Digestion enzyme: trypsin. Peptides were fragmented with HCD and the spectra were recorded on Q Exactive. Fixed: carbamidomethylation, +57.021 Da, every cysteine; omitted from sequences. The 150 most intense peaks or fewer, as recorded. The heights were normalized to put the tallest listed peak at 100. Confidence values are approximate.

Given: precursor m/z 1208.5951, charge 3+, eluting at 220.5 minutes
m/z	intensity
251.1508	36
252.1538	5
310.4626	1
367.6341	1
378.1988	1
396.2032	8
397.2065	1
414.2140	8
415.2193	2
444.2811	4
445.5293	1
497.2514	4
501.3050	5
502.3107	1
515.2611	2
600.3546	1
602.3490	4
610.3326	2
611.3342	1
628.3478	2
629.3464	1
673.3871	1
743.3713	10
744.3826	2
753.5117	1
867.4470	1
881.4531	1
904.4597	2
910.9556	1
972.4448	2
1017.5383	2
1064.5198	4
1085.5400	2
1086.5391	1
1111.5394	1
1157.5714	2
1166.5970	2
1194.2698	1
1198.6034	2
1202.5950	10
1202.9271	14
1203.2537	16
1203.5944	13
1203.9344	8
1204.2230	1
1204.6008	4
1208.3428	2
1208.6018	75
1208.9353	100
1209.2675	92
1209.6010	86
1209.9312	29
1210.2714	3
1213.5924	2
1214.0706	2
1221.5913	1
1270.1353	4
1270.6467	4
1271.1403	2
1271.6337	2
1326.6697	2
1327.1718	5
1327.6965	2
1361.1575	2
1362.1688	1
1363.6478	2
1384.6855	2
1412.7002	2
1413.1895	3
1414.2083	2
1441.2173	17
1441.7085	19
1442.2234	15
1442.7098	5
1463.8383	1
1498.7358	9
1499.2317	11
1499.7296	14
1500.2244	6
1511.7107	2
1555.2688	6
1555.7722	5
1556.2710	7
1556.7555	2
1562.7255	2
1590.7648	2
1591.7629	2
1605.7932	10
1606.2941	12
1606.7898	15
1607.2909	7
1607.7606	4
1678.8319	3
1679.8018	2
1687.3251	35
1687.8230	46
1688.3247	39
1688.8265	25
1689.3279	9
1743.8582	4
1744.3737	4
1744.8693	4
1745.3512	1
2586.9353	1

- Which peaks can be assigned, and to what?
  y4 (444.2811), y5 (501.3050), y6 (602.3490), y7 (673.3871), y9 (904.4597), y10 (1017.5383), y15²⁺ (867.4470), y16²⁺ (910.9556), y18²⁺ (1064.5198), y21²⁺ (1213.5924), y22²⁺ (1270.1353), y23²⁺ (1326.6697), y25²⁺ (1412.7002), y26²⁺ (1441.2173), y27²⁺ (1498.7358), y28²⁺ (1555.2688), y29²⁺ (1605.7932), y30²⁺ (1687.3251), y31²⁺ (1743.8582), b2 (251.1508), b3 (414.2140), b4 (515.2611), b5 (628.3478), b6 (743.3713), b9 (972.4448), b10 (1085.5400), b11 (1198.6034), b26²⁺ (1511.7107), b28²⁺ (1590.7648), y30-NH3²⁺ (1678.8319), b3-H2O (396.2032), b4-H2O (497.2514), b5-H2O (610.3326), a5 (600.3546), p-H2O³⁺ (1202.5950), p³⁺ (1208.6018), b2 iso1 (252.1538), b3-H2O iso1 (397.2065), b3 iso1 (415.2193), y5 iso1 (502.3107), b5-H2O iso1 (611.3342), b5 iso1 (629.3464), b10 iso1 (1086.5391), p-H2O³⁺ iso1 (1202.9271), p-H2O³⁺ iso2 (1203.2537), p-H2O³⁺ iso3 (1203.5944), p³⁺ iso1 (1208.9353), p³⁺ iso2 (1209.2675), p³⁺ iso3 (1209.6010), y22²⁺ iso1 (1270.6467), y22²⁺ iso2 (1271.1403), y22²⁺ iso3 (1271.6337), y26²⁺ iso1 (1441.7085), y27²⁺ iso1 (1499.2317), y27²⁺ iso2 (1499.7296), y27²⁺ iso3 (1500.2244), y28²⁺ iso1 (1555.7722), y28²⁺ iso2 (1556.2710), y29²⁺ iso1 (1606.2941), y29²⁺ iso2 (1606.7898), y29²⁺ iso3 (1607.2909), y30²⁺ iso1 (1687.8230), y30²⁺ iso2 (1688.3247), y30²⁺ iso3 (1688.8265), y31²⁺ iso1 (1744.3737), y31²⁺ iso2 (1744.8693)

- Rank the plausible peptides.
  HLYTLDGGDIINALCFSPNRYWLCAATGPSIK
Confidence: very high

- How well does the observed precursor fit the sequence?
  Expected m/z 1208.5973; deviation -1.8 ppm.